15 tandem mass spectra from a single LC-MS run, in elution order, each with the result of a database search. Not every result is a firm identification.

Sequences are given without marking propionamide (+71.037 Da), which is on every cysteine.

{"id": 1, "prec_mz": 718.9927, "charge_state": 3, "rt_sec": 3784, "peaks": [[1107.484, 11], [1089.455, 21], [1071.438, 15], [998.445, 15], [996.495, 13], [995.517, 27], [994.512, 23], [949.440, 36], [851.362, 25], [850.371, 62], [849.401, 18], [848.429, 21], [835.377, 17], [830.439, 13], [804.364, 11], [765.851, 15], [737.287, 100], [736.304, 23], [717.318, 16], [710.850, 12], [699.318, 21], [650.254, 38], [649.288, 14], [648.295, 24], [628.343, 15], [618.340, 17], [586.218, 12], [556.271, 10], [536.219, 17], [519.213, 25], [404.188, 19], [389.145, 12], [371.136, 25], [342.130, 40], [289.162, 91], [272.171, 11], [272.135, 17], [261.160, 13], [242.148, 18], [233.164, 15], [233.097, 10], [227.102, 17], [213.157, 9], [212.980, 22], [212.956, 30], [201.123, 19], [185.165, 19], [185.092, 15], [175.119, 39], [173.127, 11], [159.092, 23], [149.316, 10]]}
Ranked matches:
1. EMQSQISDTSVVLSMDN(+0.98)NR (95%)
Fragment ions:
- 737.287: y6
- 289.162: y2
- 850.371: y7
- 175.119: y1
- 650.254: y5
- 949.440: y8
- 371.136: b3-H2O
- 519.213: y4
- 1089.455: b10-H2O
- 699.318: b6-H2O
- 201.123: int IS
- 404.188: y3
- 185.165: int VL-CO
- 242.148: int QI
- 272.135: y2-NH3
- 717.318: b6
- 389.145: b3
- 173.127: int IS-CO
- 804.364: b7
- 233.097: a2
- 213.157: int VL

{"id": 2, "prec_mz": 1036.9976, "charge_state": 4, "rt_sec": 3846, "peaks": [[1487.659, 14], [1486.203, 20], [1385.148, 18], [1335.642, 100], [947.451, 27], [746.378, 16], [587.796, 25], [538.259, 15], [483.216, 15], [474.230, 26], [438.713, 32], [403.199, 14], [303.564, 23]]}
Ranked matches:
1. HLEPEAQAAQVSDVPATSQRPEQDTWAAQEQELESLR (60%)
Fragment ions:
- 1335.642: y23 2+
- 438.713: b8 2+
- 947.451: b9
- 474.230: b9 2+
- 587.796: b11 2+
- 1486.203: y26 2+
- 1385.148: y24 2+
- 538.259: b10 2+
- 403.199: b7 2+

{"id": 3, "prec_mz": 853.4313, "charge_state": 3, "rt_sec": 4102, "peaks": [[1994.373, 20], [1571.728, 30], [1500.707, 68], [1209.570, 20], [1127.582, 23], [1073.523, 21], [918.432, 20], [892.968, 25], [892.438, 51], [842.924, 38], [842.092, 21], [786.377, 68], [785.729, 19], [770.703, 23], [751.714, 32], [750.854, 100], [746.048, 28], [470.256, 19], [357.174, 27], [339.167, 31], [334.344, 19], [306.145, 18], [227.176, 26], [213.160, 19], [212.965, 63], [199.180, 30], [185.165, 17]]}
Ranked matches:
1. SAFPTGTIVLAPSGWTTHSISNGEK (90%)
Fragment ions:
- 750.854: y14 2+
- 1500.707: y14
- 786.377: y15 2+
- 892.438: y17 2+
- 842.924: y16 2+
- 1571.728: y15
- 357.174: int PTGT
- 1073.523: y10
- 213.160: int IV
- 306.145: b3
- 185.165: int IV-CO

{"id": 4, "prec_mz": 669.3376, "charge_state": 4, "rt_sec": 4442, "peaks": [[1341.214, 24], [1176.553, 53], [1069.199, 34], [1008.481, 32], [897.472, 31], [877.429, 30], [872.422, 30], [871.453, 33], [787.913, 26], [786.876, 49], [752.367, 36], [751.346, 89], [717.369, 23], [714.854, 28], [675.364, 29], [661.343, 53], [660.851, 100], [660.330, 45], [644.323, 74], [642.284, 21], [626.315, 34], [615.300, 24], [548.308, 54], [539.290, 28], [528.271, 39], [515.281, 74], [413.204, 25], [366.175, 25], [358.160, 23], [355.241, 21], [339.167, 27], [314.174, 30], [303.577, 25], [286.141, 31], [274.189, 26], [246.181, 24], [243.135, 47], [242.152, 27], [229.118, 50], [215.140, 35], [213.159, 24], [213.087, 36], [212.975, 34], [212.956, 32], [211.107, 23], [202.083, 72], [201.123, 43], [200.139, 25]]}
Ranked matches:
1. VDLEAPSLDVHVESPDVNIEGPDVK selected as M+1 (60%)
Fragment ions:
- 515.281: y5
- 644.323: y6
- 528.271: b5
- 626.315: y6-H2O
- 871.453: y8
- 246.181: y2

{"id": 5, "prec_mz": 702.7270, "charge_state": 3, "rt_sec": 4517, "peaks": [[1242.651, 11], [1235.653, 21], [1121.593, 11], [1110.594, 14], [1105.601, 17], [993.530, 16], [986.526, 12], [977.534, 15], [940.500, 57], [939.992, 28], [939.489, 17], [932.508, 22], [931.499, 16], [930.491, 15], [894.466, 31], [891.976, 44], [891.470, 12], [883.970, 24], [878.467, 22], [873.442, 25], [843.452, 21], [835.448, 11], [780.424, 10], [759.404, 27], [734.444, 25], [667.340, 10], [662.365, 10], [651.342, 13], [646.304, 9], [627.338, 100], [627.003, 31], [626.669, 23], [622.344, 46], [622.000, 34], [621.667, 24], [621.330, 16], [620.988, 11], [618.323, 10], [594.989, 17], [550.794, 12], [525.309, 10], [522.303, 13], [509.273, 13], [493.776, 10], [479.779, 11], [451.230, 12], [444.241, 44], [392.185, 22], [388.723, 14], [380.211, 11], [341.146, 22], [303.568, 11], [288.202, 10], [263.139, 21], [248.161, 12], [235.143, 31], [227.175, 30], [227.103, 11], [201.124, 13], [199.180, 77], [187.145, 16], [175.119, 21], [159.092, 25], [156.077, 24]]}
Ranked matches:
1. IIPP(+15.99)GSGIIHQVNLEYLAR (70%)
Fragment ions:
- 627.338: y17 3+
- 199.180: a2
- 940.500: y17 2+
- 891.976: y16 2+
- 227.175: b2
- 878.467: y7
- 175.119: y1
- 1105.601: y9
- 594.989: y16 3+
- 931.499: y17-H2O 2+
- 977.534: y8
- 651.342: y5
- 522.303: y4
- 1242.651: y10
- 835.448: y15 2+

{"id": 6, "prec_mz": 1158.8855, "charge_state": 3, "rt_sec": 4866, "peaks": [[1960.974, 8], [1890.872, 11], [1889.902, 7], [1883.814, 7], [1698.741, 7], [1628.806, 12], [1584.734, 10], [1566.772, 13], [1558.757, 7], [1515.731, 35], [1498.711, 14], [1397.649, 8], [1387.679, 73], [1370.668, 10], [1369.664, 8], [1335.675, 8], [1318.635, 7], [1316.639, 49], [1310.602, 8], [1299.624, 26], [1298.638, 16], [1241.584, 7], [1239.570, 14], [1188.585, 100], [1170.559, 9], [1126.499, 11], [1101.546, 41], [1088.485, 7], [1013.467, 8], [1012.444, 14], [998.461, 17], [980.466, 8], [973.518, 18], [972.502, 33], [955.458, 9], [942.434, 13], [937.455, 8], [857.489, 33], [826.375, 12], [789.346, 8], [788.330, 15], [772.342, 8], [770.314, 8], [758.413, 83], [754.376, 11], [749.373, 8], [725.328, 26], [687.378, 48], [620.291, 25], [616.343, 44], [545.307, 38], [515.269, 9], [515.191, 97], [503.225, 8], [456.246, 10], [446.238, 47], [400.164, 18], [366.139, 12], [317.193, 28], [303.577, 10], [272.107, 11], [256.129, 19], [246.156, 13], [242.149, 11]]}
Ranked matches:
1. SSVPCQDPITGENLASCLQAQSEDVAAAVEAAR selected as M+2 (90%)
2. SSVPCQDPITGEN(+0.98)LASCLQAQSEDVAAAVEAAR selected as M+1 (5%)
The extra dalton could be deamidation or an isotope peak.
Fragment ions (best match):
- 1188.585: y12
- 515.191: int PCQD
- 758.413: y8
- 1387.679: y14
- 1316.639: y13
- 687.378: y7
- 446.238: y4
- 616.343: y6
- 1101.546: y11
- 545.307: y5
- 1515.731: y15
- 972.502: y10
- 857.489: y9
- 317.193: y3
- 725.328: int PCQDPI
- 1299.624: y13-NH3
- 256.129: b3-H2O
- 400.164: int PCQ
- 998.461: b9
- 1298.638: y13-H2O
- 788.330: b7
- 1498.711: y15-NH3
- 246.156: y2
- 1628.806: y16
- 242.149: int LQ
- 272.107: int PC
- 1370.668: y14-NH3
- 1170.559: y12-H2O
- 1369.664: y14-H2O
- 503.225: int SCLQ
- 770.314: b7-H2O
- 980.466: b9-H2O
- 1960.974: y19
- 749.373: y15-H2O 2+
- 1889.902: y18

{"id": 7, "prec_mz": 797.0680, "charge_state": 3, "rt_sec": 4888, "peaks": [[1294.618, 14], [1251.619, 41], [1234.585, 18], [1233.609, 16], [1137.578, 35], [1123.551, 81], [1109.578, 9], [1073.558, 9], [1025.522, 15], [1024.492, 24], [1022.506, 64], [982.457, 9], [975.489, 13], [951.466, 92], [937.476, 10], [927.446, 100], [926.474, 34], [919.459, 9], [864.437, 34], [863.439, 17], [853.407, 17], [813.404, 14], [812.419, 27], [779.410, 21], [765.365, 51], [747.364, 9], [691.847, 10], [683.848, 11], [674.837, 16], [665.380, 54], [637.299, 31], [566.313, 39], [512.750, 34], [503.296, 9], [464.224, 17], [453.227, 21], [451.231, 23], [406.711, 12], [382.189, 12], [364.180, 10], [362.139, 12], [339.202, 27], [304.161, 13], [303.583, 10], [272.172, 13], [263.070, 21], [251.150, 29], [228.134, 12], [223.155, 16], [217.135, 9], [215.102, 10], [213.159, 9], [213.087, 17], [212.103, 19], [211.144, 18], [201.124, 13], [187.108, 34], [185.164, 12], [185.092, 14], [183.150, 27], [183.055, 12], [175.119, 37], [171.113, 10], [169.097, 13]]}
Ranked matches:
1. HLMALVM(+15.99)DPLQTASVQWFER selected as M+1 (99%)
Fragment ions:
- 927.446: b8
- 951.466: y7
- 1123.551: y9
- 1022.506: y8
- 665.380: b6
- 765.365: y5
- 1251.619: y10
- 566.313: b5
- 175.119: y1
- 1137.578: b10
- 187.108: int SV
- 864.437: y6
- 512.750: b9 2+
- 251.150: b2
- 339.202: int PLQ
- 812.419: b7
- 183.150: int PL-CO
- 1024.492: b9
- 451.231: y3
- 263.070: int M(+15.99)D
- 453.227: b4
- 211.144: int PL
- 1234.585: y10-NH3
- 464.224: b8 2+
- 853.407: y14-H2O 2+
- 213.087: int DP
- 863.439: b8-CH4SO
- 223.155: a2
- 1233.609: y10-H2O
- 674.837: b12-H2O 2+
- 185.092: int DP-CO
- 304.161: y2
- 169.097: int SV-H2O
- 185.164: int LV-CO
- 362.139: int VM(+15.99)D
- 406.711: b7 2+
- 228.134: int VQ
- 382.189: b3
- 683.848: b12 2+
- 364.180: b3-H2O
- 1109.578: a10
- 213.159: int LV
- 747.364: y5-H2O

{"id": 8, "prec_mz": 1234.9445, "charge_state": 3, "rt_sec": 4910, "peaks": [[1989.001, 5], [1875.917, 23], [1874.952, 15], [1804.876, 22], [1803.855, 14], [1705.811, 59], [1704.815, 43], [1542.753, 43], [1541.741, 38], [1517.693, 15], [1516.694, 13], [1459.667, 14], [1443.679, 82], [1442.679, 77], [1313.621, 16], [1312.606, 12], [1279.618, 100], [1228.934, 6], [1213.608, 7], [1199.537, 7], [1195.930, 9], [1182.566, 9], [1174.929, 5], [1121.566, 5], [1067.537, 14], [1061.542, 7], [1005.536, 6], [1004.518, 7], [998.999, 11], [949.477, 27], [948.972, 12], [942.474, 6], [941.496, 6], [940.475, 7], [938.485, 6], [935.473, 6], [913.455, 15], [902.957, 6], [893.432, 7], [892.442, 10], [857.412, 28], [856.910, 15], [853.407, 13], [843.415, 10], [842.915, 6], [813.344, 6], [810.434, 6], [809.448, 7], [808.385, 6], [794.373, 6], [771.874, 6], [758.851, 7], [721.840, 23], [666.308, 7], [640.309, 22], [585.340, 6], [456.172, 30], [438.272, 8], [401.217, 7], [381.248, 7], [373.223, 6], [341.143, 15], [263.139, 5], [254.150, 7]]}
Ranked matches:
1. DPQDPIM(+15.99)KEEIFGPVLAVYVYPDEEYKETLR selected as M+3 (98%)
Fragment ions:
- 1279.618: y10
- 1443.679: y11 iso1
- 1442.679: y11
- 1705.811: y13 iso1
- 1704.815: y13
- 1542.753: y12 iso1
- 1541.741: y12
- 456.172: b4
- 857.412: b15 2+ iso1
- 949.477: b17 2+ iso1
- 721.840: y11 2+
- 640.309: y10 2+
- 341.143: b3
- 913.455: b16 2+
- 1517.693: b13 iso1
- 856.910: b15 2+
- 1067.537: y8
- 1803.855: y14
- 1459.667: b12
- 1516.694: b13
- 1312.606: b11
- 948.972: b17 2+
- 1182.566: y9
- 809.448: y6
- 893.432: y14-H2O 2+
- 401.217: int FGPV
- 381.248: int PVLA
- 666.308: b6
- 758.851: b13 2+
- 1199.537: b10
- 254.150: int GPV
- 938.485: y7
- 813.344: b7
- 263.139: int VY

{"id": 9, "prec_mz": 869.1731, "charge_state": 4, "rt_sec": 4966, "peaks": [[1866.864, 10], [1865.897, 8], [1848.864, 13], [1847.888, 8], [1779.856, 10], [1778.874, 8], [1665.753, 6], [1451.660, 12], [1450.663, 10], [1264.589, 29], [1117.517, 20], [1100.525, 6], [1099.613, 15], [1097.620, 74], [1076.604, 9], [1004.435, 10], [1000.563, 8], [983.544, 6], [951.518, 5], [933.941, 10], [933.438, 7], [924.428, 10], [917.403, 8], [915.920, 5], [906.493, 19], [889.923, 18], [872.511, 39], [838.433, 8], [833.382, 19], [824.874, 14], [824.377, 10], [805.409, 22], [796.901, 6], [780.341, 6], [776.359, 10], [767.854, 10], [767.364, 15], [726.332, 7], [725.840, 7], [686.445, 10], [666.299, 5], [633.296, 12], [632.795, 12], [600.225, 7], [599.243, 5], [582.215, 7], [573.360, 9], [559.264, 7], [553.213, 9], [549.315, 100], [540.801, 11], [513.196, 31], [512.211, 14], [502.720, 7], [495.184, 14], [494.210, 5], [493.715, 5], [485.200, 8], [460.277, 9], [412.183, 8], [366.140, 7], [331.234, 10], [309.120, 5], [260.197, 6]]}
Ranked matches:
1. FN(-17.03)GGGHINHSIFWTNLSPNGGGEPQGELLEAIK (65%)
Fragment ions:
- 549.315: y10 2+
- 1097.620: y10
- 872.511: y8
- 1264.589: b12
- 1117.517: b11
- 833.382: b15 2+
- 889.923: b16 2+
- 824.874: b15-NH3 2+
- 512.211: int PNGGGE
- 633.296: b12 2+ iso1
- 632.795: b12 2+
- 1451.660: b13 iso1
- 540.801: y10-NH3 2+
- 686.445: y6
- 933.941: b17 2+ iso1
- 924.428: b17-H2O 2+
- 824.377: b15-H2O 2+
- 331.234: y3
- 1450.663: b13
- 767.854: b14-NH3 2+
- 1004.435: b10
- 776.359: b14 2+
- 553.213: b6
- 460.277: y4
- 573.360: y5
- 917.403: b9
- 1000.563: y9
- 412.183: int GEPQ
- 502.720: b10 2+
- 725.840: b13 2+
- 933.438: b17 2+
- 559.264: b11 2+
- 983.544: y9-NH3
- 260.197: y2
- 780.341: b8
- 1665.753: b15
- 493.715: b10-H2O 2+
- 494.210: b10-NH3 2+
- 666.299: b7

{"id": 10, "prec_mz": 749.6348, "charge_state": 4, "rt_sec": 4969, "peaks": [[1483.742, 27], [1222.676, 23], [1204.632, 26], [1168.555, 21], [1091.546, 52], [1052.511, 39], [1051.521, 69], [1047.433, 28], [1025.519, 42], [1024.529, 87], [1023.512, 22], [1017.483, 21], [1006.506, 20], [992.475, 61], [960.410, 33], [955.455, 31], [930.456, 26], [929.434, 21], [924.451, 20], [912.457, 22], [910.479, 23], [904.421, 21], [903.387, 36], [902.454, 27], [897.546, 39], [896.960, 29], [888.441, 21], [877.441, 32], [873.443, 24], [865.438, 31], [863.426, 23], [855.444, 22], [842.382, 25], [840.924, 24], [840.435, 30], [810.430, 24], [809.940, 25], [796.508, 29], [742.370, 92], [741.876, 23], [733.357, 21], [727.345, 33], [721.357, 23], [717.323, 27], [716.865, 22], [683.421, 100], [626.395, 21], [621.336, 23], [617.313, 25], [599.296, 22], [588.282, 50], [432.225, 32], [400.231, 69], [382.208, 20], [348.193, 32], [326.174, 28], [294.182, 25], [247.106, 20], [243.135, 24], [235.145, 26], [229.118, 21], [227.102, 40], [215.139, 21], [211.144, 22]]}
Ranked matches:
1. SSLESIPLTLLPAAAAAGAAAASGGEEGGGGAGGR selected as M+1 (60%)
Fragment ions:
- 588.282: y8
- 903.387: y11
- 960.410: y12
- 1047.433: y13
- 717.323: y9
- 617.313: b6
- 910.479: b9-H2O
- 599.296: b6-H2O

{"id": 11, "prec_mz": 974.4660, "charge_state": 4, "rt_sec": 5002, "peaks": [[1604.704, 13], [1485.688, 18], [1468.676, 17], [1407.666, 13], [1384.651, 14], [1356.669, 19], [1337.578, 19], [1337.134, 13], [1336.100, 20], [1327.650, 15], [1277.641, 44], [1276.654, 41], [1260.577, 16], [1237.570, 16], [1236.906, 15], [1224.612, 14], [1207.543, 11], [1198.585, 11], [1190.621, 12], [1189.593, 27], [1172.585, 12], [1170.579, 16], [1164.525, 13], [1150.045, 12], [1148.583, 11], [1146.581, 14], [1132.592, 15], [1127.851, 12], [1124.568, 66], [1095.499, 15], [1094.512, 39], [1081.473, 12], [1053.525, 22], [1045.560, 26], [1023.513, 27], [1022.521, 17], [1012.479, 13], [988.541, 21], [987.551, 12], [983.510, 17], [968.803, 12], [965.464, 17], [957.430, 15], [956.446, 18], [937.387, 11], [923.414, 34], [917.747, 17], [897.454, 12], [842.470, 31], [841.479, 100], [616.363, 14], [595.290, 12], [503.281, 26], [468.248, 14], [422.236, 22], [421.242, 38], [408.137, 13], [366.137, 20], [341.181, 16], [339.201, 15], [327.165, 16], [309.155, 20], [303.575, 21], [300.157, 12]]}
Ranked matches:
1. GTISVGIDATDLFDRYEEEYEDVSGSGFPQIEINK selected as M+1 (90%)
Fragment ions:
- 841.479: y7
- 1276.654: y12
- 421.242: y7 2+
- 1045.560: y9
- 503.281: y4
- 988.541: y8
- 956.446: y17 2+
- 917.747: y23 3+
- 341.181: b4-H2O
- 1132.592: y10
- 339.201: int PQI
- 616.363: y5
- 1012.479: b11-H2O
- 408.137: int YED
- 1172.585: y11-NH3
- 897.454: b10-H2O

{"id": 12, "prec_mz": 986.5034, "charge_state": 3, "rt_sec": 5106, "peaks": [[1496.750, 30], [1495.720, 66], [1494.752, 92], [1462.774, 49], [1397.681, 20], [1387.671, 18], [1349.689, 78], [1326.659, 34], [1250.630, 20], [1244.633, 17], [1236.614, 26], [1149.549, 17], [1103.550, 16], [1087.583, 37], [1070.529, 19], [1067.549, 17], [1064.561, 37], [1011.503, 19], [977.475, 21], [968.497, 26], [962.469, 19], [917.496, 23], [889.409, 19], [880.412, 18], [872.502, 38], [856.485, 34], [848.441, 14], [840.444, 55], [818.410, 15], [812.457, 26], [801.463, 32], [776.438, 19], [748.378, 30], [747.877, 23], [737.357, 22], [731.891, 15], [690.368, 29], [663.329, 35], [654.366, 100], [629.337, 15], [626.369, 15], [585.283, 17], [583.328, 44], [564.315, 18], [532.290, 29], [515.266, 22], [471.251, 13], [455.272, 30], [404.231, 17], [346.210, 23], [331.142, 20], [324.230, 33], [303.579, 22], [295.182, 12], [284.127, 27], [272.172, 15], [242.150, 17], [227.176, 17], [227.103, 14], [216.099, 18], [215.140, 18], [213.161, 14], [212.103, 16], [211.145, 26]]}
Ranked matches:
1. VFRPSTLASQFDLPADFFNLTAEEIK selected as M+1 (90%)
Fragment ions:
- 1494.752: y13
- 1349.689: b12
- 1462.774: b13
- 872.502: b8
- 1087.583: b10
- 1064.561: y9
- 1326.659: y11
- 801.463: b7
- 748.378: y13 2+ iso1
- 690.368: y6
- 284.127: int PAD
- 747.877: y13 2+
- 917.496: y8
- 1011.503: b18-H2O 2+
- 731.891: b13 2+

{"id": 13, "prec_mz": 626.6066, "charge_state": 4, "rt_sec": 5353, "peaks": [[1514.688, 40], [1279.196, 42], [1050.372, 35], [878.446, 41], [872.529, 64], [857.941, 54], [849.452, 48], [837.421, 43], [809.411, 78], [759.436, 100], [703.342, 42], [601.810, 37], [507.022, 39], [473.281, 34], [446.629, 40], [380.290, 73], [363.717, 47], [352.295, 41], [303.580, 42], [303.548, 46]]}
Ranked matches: not identified

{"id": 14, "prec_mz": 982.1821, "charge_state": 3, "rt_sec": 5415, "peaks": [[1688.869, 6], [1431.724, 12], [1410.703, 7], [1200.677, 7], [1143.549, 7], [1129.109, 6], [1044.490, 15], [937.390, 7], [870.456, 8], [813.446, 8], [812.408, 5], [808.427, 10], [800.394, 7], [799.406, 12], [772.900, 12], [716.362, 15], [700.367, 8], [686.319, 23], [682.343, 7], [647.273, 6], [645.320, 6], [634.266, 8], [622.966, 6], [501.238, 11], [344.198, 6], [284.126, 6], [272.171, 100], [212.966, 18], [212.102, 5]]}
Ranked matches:
1. LGPFDGILGFSQGAALAALVCALGQGGDPR selected as M+2 (90%)
Fragment ions:
- 272.171: y2
- 686.319: y7
- 1044.490: y10
- 799.406: y8
- 1431.724: b15
- 501.238: y5
- 813.446: b8
- 700.367: b7
- 870.456: b9
- 1143.549: y11
- 682.343: b7-H2O

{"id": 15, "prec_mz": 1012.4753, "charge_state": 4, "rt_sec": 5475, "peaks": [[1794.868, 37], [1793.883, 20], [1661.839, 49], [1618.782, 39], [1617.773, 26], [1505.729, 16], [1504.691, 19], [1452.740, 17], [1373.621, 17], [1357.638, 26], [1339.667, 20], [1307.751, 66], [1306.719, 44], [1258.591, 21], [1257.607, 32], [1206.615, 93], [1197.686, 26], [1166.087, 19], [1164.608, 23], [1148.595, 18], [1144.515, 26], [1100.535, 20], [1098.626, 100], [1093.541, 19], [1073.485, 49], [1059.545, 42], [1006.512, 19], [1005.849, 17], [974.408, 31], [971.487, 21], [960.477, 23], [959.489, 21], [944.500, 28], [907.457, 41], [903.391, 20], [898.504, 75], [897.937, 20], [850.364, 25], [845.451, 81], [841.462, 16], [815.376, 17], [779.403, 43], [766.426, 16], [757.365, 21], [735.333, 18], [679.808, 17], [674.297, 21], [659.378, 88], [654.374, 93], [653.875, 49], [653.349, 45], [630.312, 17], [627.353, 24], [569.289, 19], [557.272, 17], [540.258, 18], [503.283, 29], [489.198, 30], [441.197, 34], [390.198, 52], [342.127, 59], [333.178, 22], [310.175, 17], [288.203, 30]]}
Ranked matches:
1. DKGNPDEFAVALDETLGDFAFPDEFVFDVWGVIGDAK selected as M+1 (90%)
Fragment ions:
- 1206.615: y11
- 659.378: y7
- 845.451: y8
- 342.127: int PDE
- 390.198: y4
- 1073.485: b10
- 653.349: y12 2+
- 1059.545: y10
- 1257.607: b12
- 974.408: b9
- 489.198: int PDEF
- 503.283: y5
- 1144.515: b11
- 333.178: y3
- 903.391: b8
- 1793.883: y16
- 1006.512: y18 2+
- 735.333: int PDEFVF
- 1452.740: y13

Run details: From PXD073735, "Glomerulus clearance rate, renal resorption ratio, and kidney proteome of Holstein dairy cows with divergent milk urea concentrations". The sample material stems from Bos taurus. Recorded for this sample: strain: German Holstein; material: kidney cortex and medulla; medium: total mixed ration, 15% crude protein. The digestion used trypsin. Note that the instrument was Q Exactive HF.